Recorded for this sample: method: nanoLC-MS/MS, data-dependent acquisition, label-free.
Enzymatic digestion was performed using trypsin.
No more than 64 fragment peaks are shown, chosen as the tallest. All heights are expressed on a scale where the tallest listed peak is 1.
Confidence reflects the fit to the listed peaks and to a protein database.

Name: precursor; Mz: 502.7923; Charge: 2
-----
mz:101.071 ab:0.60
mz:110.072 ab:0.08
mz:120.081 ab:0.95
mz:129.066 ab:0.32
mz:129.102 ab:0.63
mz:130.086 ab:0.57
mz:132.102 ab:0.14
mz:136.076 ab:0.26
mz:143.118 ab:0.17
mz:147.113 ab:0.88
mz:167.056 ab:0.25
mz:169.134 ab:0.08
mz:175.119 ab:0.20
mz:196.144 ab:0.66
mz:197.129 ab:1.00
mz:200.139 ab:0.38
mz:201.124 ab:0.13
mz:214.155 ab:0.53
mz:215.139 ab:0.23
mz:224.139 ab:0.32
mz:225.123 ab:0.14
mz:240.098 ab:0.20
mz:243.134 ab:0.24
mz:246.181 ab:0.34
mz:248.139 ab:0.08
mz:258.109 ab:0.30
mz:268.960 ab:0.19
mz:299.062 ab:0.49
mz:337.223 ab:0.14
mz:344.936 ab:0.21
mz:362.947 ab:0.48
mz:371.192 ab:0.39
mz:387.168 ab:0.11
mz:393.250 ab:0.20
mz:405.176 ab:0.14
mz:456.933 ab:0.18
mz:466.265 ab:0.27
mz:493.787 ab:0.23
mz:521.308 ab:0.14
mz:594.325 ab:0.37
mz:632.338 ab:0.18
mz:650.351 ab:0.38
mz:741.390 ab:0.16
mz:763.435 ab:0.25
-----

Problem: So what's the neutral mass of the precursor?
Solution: First m/z − 1.00728, then × 2: 1003.570 Da.

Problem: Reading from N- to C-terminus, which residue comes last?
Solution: Lysine, K.

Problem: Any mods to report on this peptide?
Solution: Nope.

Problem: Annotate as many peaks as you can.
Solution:
120.081  imm. F
147.113  y1
129.102  y1-H2O
101.071  a1
130.086  y1-NH3
214.155  a2
371.192  int LEQ
650.351  y5
594.325  b5-H2O
246.181  y2
224.139  b2-H2O
258.109  int EQ
466.265  b4-H2O
763.435  y6
243.134  int LE
215.139  int LE-CO
493.787  prec-H2O++
393.250  y3
240.098  int EQ-H2O
632.338  y5-H2O
741.390  b6-H2O
225.123  b2-NH3
521.308  y4
337.223  b3-H2O
405.176  int EQF
387.168  int EQF-H2O

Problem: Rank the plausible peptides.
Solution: QLLEQFVK
P(correct): 0.99